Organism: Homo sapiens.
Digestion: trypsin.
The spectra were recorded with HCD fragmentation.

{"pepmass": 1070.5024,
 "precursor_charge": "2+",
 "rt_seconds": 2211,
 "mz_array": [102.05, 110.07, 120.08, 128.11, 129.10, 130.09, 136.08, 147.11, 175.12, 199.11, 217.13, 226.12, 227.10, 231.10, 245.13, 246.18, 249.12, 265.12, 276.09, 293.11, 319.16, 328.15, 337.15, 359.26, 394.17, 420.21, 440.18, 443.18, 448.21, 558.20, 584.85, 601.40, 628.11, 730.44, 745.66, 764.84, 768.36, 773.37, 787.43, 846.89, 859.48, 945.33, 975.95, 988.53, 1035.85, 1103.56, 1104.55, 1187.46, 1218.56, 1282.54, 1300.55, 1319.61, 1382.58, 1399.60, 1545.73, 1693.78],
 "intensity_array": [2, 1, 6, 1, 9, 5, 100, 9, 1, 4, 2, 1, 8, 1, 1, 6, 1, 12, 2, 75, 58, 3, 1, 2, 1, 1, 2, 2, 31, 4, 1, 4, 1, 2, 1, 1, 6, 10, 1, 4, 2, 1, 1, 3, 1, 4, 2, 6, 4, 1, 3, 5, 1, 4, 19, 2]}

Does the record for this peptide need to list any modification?
Yes, the peptide has acetylation on the N-terminus.

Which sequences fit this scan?
(+42.01)-IYEFPETDDEEENKLVK
Conf.: secure

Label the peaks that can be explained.
147.11 = y1, 246.18 = y2, 359.26 = y3, 601.40 = y5, 730.44 = y6, 859.48 = y7, 988.53 = y8, 1103.56 = y9, 1218.56 = y10, 1319.61 = y11, 1545.73 = y13, 773.37 = y13^2+, 846.89 = y14^2+, 319.16 = b2, 448.21 = b3, 129.10 = y1-H2O, 130.09 = y1-NH3, 764.84 = y13-NH3^2+, 128.11 = a1, 420.21 = a3, 199.11 = internal PE-CO, 217.13 = internal FP-CO, 227.10 = internal PE, 231.10 = internal ET, 245.13 = internal FP, 265.12 = internal YE-CO, 293.11 = internal YE, 328.15 = internal PET, 440.18 = internal YEF, 443.18 = internal PETD, 558.20 = internal PETDD, 102.05 = imm E, 120.08 = imm F, 136.08 = imm Y